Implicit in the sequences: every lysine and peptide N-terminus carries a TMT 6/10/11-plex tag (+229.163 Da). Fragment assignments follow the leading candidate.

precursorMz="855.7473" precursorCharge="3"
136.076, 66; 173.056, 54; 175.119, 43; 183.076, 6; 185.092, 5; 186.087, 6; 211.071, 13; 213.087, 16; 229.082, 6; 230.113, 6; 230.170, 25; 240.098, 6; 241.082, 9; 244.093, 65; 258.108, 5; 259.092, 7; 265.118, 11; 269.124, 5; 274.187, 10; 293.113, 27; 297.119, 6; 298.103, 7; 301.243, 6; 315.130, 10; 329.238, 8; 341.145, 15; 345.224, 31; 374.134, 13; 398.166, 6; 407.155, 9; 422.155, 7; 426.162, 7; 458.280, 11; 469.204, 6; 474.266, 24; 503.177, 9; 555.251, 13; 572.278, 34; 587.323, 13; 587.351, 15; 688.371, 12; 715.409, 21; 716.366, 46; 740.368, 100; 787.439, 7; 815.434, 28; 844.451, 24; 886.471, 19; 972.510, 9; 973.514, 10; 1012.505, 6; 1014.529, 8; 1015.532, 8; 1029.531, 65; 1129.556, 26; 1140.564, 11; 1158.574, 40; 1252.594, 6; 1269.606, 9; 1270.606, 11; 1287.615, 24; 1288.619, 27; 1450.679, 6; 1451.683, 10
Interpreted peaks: 175.119 is y1+ +R, 572.278 is y5+, 740.368 is y7+ +PA, 329.238 is b1+ +V, 458.280 is b2+ +E, 587.323 is b3+ +E, 716.366 is b4+ +E, 815.434 is b5+ +V, 886.471 is b6+ +A, 1014.529 is b7+ +Q, 1129.556 is b8+ +D, 555.251 is y5-NH3+, 1451.683 is b11-H2O+, 301.243 is a1+, 688.371 is a4+, 787.439 is a5+, 269.124 is int(PGN), 315.130 is int(AQD), 341.145 is int(QDP), 398.166 is int(PGNE), 469.204 is int(PDQQ), 230.170 is tag ion, 1015.532 is b7+ isotope
Likeliest peptide: VEEEVAQDPDQQLDPAPGNER, 99%
Modified residues: only the fixed ones | Mass error: +0.3 ppm | Explained intensity: 39% | Backbone bonds with an ion: 11 of 20 | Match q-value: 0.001

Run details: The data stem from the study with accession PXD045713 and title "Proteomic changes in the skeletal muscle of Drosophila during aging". Sample organism: Drosophila melanogaster. The sample: run type: fraction series; strain: w1118; material: thorax (skeletal muscle), male; mixed conditions: age 1 week and 8 weeks; fraction: 10. Digestion was done with trypsin. The peptide ions were fragmented by HCD; the mass spectrometer was Orbitrap Fusion.